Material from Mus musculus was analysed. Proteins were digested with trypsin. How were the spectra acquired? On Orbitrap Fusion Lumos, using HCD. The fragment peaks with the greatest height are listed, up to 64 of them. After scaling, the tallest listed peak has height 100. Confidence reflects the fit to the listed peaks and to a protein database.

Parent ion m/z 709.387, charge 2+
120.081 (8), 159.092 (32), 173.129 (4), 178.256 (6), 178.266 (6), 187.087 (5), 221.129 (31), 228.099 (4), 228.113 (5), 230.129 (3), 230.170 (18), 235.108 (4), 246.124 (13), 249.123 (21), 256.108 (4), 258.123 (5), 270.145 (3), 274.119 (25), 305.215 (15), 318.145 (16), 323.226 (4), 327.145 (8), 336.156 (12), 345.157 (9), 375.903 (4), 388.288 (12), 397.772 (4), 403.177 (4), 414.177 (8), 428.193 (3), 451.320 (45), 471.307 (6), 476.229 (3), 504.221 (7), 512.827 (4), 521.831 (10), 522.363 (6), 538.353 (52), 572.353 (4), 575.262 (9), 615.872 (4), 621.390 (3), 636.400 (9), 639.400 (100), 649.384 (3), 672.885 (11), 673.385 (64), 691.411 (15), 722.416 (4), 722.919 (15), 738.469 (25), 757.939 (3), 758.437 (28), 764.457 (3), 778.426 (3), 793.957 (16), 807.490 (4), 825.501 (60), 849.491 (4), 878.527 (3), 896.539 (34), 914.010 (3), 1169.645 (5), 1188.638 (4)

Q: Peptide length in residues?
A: Residue count: 10.

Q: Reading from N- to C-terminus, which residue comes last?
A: Residue: lysine (K).

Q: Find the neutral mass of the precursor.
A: Take the m/z, subtract 1.00728, multiply what remains by 2, and you get 1416.759 Da.

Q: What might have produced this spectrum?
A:
1. TFSWASVTSK(tmtpro) (99%)

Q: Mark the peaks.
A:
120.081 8 imm F
159.092 32 imm W
173.129 4 ?
178.256 6 ?
178.266 6 ?
187.087 5 ?
221.129 31 a2
228.099 4 ?
228.113 5 ?
230.129 3 internal WA-CO
230.170 18 ?
235.108 4 internal FS
246.124 13 internal SW-CO
249.123 21 b2
256.108 4 internal SW-H2O
258.123 5 internal WA
270.145 3 ?
274.119 25 internal SW
305.215 15 intact tag
318.145 16 b3-H2O
323.226 4 ?
327.145 8 internal SWA-H2O
336.156 12 b3
345.157 9 internal SWA
375.903 4 ?
388.288 12 ?
397.772 4 ?
403.177 4 ?
414.177 8 ?
428.193 3 ?
451.320 45 y1
471.307 6 ?
476.229 3 ?
504.221 7 b4-H2O
512.827 4 ?
521.831 10 ?
522.363 6 ?
538.353 52 y2
572.353 4 ?
575.262 9 b5-H2O
615.872 4 ?
621.390 3 y3-H2O
636.400 9 ?
639.400 100 y3
649.384 3 ?
672.885 11 ?
673.385 64 ?
691.411 15 ?
722.416 4 ?
722.919 15 ?
738.469 25 y4
757.939 3 ?
758.437 28 ?
764.457 3 ?
778.426 3 ?
793.957 16 ?
807.490 4 y5-H2O
825.501 60 y5
849.491 4 ?
878.527 3 y6-H2O
896.539 34 y6
914.010 3 ?
1169.645 5 y8
1188.638 4 ?

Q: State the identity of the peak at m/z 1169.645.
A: You are looking at y8 at m/z 1169.645, which corresponds to the last 8 residues (SWASVTSK), charge 1+.

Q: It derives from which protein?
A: Ras GTPase-activating protein-binding protein 1 (G3bp1, P97855), residues 246 to 255.

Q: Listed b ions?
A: b2 and b3.